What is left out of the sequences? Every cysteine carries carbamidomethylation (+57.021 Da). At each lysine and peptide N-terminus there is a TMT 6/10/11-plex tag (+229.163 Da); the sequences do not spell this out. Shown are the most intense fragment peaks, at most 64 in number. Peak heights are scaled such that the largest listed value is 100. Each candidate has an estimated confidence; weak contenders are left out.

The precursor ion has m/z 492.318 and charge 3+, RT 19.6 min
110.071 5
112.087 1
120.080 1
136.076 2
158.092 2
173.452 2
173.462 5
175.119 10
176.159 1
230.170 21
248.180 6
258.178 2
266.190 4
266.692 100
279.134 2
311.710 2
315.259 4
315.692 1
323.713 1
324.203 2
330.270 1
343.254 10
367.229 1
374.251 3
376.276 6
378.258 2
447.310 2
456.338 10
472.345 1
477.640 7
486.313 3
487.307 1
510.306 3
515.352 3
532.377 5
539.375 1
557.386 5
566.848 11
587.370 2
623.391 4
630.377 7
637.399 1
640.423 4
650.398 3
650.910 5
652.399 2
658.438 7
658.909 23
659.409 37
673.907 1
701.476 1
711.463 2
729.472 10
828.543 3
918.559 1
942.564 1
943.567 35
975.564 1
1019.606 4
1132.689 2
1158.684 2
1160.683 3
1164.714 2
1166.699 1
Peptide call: IITTAVDKR
Match confidence: 99%
Formula: C60[13C]8H121N15[15N]2O18
Share of listed intensity explained: 66%
Backbone bonds with an ion: 8 of 8
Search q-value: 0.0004
Neutral mass: 1473.932 Da
Labelled peaks: 175.119 -> y1, 532.377 -> y2, 266.692 -> y2(2+), 324.203 -> y3(2+), 918.559 -> y6, 1019.606 -> y7, 510.306 -> y7(2+), 1132.689 -> y8, 566.848 -> y8(2+), 343.254 -> b1, 456.338 -> b2, 557.386 -> b3, 658.438 -> b4, 729.472 -> b5, 828.543 -> b6, 943.567 -> b7, 650.910 -> b8(2+), 158.092 -> y1-NH3, 515.352 -> y2-NH3, 258.178 -> y2-NH3(2+), 630.377 -> y3-NH3, 315.692 -> y3-NH3(2+), 539.375 -> b3-H2O, 640.423 -> b4-H2O, 711.463 -> b5-H2O, 315.259 -> a1, 701.476 -> a5, 486.313 -> precursor-H2O(3+), 112.087 -> R-NH3 immonium, 230.170 -> tag ion

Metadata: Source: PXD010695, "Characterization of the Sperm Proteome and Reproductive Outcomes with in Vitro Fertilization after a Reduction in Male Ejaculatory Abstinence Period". Derived from Homo sapiens. Sample details: material: sperm from semen; clinical group: normal. Proteins were digested with trypsin. Recorded with HCD fragmentation (instrument: Orbitrap Fusion).